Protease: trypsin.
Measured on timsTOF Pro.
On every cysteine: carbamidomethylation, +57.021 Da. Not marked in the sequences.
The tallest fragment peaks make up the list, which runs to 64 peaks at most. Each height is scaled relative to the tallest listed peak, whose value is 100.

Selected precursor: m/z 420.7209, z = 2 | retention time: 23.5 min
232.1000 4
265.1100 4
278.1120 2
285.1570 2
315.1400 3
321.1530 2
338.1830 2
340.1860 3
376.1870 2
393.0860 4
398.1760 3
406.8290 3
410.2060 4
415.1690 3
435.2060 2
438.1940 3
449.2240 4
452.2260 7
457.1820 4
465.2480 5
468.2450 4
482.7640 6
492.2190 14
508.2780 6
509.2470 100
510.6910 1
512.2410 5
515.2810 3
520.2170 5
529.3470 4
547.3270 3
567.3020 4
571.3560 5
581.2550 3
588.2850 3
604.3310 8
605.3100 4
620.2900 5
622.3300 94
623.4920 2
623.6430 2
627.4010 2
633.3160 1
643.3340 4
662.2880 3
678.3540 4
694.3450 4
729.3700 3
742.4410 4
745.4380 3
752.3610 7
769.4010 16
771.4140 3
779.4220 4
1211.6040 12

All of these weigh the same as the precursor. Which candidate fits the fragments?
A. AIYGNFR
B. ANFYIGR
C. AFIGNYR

The answer is AFIGNYR, option C.

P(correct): 0.99
Annotated peaks:
509.2470: y4
622.3300: y5
769.4010: y6
492.2190: y4-NH3
452.2260: y3
605.3100: y5-NH3
285.1570: internal IGN
321.1530: y2-NH3
338.1830: y2
278.1120: internal NY